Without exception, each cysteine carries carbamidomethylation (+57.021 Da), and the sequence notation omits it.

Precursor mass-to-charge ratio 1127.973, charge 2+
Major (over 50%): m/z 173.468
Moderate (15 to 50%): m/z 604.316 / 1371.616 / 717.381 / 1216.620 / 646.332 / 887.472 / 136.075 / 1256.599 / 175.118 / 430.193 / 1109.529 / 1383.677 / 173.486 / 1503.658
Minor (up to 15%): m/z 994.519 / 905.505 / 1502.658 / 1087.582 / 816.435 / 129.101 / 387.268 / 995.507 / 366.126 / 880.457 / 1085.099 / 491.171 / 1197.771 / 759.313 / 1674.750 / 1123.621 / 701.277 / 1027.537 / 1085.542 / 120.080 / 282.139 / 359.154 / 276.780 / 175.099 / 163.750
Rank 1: YSDESGNMDFDNYIGCLVR
Match confidence: 99%
Elemental formula: C95H139N25O35S2
Theoretical neutral mass: 2253.9307 Da
Explained intensity: 34%
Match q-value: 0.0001
Measured neutral mass: 2253.931 Da
Order not shown by the fragments: Y1-D3, E4-N7, D11-N12, Y13-I14, G15-C16, L17-V18
Labelled peaks:
120.080,F immonium
136.075,Y immonium
175.118,y1
366.126,b3
387.268,y3
604.316,y5
880.457,y7
1109.529,y9
1256.599,y10
1371.616,y11
1502.658,y12
1503.658,y12+i

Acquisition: Organism: Labeo rohita. Sample details: material: intestine tissue; treatment: vehicle (PBS injection); time: 48 hours post infection. The digesting enzyme was trypsin. MS2 spectra: HCD, acquired on Orbitrap Fusion.